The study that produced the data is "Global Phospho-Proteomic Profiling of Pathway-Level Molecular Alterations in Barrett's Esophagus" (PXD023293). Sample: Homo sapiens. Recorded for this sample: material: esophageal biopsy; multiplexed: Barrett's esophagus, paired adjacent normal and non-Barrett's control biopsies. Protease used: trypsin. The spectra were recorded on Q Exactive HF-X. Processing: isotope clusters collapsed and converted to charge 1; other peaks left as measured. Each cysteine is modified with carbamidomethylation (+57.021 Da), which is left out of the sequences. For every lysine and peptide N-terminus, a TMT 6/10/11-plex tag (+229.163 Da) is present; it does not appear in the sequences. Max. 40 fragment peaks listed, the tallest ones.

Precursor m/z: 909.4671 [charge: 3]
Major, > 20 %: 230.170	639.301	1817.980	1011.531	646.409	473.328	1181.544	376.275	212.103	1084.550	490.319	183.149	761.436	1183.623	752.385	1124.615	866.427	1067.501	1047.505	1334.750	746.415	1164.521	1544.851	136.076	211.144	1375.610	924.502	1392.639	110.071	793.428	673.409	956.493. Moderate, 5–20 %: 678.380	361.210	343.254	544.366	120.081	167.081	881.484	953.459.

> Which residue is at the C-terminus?
Lysine (K).

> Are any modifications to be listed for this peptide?
No, there is none to report.

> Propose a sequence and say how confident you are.
1) MYDLNSNNPNPIISYDGVNK: 0.99

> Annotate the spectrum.
y1 (376.28); y2 (490.32); y4 (646.41); y5 (761.44); y6 (924.50); y7 (1011.53); y8 (1124.62); y10 (1334.75); b1 (361.21); b3 (639.30); b4 (752.39); b5 (866.43); b6 (953.46); b7 (1067.50); b8 (1181.54); b10 (1392.64); b8-17 (1164.52); b10-17 (1375.61); int PI-28 (183.15); int PI (211.14); int NP (212.10); imm(Y) (136.08); cleaved tag (230.17)